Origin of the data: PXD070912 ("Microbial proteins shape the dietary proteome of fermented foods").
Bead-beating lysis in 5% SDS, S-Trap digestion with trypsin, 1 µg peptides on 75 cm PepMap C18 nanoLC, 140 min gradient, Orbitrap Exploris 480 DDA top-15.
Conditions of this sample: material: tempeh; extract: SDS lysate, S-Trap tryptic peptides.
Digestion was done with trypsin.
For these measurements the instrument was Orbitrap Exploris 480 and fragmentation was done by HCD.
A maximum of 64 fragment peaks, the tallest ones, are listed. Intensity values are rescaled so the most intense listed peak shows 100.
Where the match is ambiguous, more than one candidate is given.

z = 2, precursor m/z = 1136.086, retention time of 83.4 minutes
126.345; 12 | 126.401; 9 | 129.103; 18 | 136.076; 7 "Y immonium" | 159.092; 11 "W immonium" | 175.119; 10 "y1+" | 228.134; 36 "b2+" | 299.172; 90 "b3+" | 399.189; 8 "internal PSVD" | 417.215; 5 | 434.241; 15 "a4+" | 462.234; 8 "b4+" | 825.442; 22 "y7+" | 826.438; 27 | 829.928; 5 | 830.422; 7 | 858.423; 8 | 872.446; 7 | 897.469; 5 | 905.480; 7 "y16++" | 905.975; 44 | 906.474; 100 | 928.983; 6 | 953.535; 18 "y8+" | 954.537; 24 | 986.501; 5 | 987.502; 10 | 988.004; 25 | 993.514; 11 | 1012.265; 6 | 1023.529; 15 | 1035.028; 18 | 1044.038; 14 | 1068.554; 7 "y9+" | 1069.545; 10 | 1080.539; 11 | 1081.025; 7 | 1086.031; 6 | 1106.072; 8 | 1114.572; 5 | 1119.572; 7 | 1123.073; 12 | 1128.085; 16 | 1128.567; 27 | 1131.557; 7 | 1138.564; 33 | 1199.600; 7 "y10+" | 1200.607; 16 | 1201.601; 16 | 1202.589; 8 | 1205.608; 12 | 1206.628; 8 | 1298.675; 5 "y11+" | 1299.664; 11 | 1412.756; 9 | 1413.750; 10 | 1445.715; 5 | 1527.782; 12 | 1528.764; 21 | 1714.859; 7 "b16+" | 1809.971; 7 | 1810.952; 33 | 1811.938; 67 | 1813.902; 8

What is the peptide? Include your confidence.
- INAYPSVDLVMDKPNGPVWR | 0.99

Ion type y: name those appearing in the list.
y1, y7, y8, y9, y10, y11 and y16.

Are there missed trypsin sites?
Count: 0.

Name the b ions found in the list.
b2, b3, b4 and b16.

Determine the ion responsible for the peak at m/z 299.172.
m/z 299.172 = b3+; the first 3 residues (INA), charge 1+.